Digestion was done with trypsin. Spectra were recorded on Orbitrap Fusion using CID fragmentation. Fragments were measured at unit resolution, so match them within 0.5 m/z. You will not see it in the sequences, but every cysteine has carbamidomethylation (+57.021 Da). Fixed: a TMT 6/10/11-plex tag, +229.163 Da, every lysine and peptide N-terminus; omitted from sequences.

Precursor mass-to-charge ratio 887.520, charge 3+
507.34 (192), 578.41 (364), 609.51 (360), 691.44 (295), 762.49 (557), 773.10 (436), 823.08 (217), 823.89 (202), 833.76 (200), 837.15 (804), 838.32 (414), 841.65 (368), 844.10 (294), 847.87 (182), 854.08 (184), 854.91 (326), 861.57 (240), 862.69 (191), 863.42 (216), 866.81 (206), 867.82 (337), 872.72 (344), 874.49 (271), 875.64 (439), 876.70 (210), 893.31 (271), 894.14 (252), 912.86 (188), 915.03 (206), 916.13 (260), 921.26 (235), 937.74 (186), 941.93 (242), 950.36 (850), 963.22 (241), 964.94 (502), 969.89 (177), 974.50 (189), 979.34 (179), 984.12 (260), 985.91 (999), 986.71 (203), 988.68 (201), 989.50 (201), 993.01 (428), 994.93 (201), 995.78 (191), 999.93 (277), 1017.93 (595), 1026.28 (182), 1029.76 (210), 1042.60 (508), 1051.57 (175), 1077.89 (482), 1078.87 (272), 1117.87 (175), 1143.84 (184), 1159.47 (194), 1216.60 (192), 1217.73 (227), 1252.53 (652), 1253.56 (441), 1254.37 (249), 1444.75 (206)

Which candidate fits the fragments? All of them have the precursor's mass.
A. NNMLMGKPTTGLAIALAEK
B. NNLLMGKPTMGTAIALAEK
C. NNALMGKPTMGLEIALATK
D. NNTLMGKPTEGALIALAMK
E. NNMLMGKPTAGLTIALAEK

NNTLMGKPTEGALIALAMK, option D. b and y ions with a match: 6 for A, 6 for B, 6 for C, 18 for D and 8 for E.

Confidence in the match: 99%
Identified fragments: 507.34 is y2, 578.41 is y3, 609.51 is b7 2+, 691.44 is y4, 762.49 is y5, 773.10 is b10 2+, 837.15 is b12 2+, 875.64 is y6, 876.70 is y6 M+1, 950.36 is b14 2+, 985.91 is b15 2+, 988.68 is y7, 1051.57 is y16 2+, 1077.89 is b17 2+, 1159.47 is y18 2+, 1217.73 is b7